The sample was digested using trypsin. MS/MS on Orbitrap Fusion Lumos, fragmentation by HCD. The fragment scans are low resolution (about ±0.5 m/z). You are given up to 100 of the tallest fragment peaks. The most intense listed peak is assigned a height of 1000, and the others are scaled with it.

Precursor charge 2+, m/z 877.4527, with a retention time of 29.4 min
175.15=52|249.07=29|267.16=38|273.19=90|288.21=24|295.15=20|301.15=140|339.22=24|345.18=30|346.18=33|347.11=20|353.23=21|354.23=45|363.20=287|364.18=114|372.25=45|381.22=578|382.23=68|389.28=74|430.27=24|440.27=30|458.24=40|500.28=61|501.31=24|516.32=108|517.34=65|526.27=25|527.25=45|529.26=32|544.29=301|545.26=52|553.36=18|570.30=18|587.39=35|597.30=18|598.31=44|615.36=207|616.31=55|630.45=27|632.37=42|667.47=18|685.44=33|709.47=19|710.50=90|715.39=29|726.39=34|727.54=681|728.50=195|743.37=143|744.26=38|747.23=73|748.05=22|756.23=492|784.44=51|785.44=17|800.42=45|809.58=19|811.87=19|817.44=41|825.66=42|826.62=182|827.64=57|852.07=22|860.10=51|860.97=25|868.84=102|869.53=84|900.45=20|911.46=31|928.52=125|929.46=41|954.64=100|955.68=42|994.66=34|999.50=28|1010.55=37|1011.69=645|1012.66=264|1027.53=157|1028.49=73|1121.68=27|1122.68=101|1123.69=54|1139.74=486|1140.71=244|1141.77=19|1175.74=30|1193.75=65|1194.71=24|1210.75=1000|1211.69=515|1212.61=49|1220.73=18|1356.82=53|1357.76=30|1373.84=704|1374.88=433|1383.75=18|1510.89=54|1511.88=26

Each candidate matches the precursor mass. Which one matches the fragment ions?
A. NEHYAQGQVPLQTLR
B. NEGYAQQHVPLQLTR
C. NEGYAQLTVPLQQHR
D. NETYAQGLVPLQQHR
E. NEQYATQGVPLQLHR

The answer is A, NEHYAQGQVPLQTLR.

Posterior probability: 99%
Peak annotations: 175.15 [y1+]; 288.21 [y2+]; 353.23 [a3+]; 363.20 [b3-H2O+]; 372.25 [y3-NH3+]; 381.22 [b3+]; 382.23 [b3+ 13C]; 389.28 [y3+]; 500.28 [y4-NH3+]; 501.31 [y4-NH3+ 13C]; 516.32 [a4+]; 517.34 [y4+]; 526.27 [b4-H2O+]; 527.25 [b4-NH3+]; 544.29 [b4+]; 545.26 [b4+ 13C]; 587.39 [a5+]; 597.30 [b5-H2O+]; 598.31 [b5-NH3+]; 615.36 [b5+]; 616.31 [b5+ 13C]; 630.45 [y5+]; 709.47 [y6-H2O+]; 710.50 [y6-NH3+]; 715.39 [a6+]; 726.39 [b6-NH3+]; 727.54 [y6+]; 728.50 [y6+ 13C]; 743.37 [b6+]; 744.26 [b6+ 13C]; 756.23 [y13++]; 800.42 [b7+]; 809.58 [y7-NH3+]; 826.62 [y7+]; 827.64 [y7+ 13C]; 868.84 [precursor-H2O++]; 900.45 [a8+]; 911.46 [b8-NH3+]; 928.52 [b8+]; 929.46 [b8+ 13C]; 954.64 [y8+]; 955.68 [y8+ 13C]; 994.66 [y9-NH3+]; 999.50 [a9+]; 1010.55 [b9-NH3+]; 1011.69 [y9+]; 1012.66 [y9+ 13C]; 1027.53 [b9+]; 1028.49 [b9+ 13C]; 1121.68 [y10-H2O+]; 1122.68 [y10-NH3+]; 1123.69 [y10-NH3+ 13C]; 1139.74 [y10+]; 1140.71 [y10+ 13C]; 1193.75 [y11-NH3+]; 1194.71 [y11-NH3+ 13C]; 1210.75 [y11+]; 1211.69 [y11+ 13C]; 1220.73 [b11-NH3+]; 1356.82 [y12-NH3+]; 1357.76 [y12-NH3+ 13C]; 1373.84 [y12+]; 1374.88 [y12+ 13C]; 1510.89 [y13+]; 1511.88 [y13+ 13C]